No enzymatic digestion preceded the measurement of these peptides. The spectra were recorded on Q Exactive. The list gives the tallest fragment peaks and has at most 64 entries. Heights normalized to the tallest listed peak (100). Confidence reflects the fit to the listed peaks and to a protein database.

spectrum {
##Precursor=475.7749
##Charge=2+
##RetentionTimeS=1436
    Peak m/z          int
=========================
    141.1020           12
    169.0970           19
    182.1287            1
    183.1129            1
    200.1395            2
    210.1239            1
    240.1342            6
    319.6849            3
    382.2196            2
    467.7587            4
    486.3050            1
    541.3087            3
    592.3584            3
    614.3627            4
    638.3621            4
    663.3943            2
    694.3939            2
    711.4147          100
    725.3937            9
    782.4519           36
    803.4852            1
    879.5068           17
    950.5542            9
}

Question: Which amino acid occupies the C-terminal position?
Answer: Threonine [T].

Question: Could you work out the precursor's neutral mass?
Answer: 949.535 Da, obtained as 2 × (m/z − 1.00728).

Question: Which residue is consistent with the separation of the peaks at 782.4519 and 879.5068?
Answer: The gap amounts to 97.0549; the matching residue is proline (P) at residue mass 97.0528.

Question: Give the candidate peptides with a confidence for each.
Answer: APAPQRPLT (confidence 0.95)

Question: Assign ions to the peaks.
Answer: 141.1020 [a2], 169.0970 [b2], 240.1342 [b3], 382.2196 [internal PQR], 486.3050 [y4], 592.3584 [internal PQRPL], 614.3627 [y5], 694.3939 [y6-17], 711.4147 [y6], 782.4519 [y7], 879.5068 [y8]

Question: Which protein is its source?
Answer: Ribonucleoprotein PTB-binding 1 (RAVER1, Q8IY67), residues 548 to 556.

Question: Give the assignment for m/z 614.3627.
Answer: The ion at m/z 614.3627 is y5, corresponding to the last 5 residues (QRPLT), charge 1+.

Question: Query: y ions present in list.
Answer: y4, y5, y6, y7 and y8.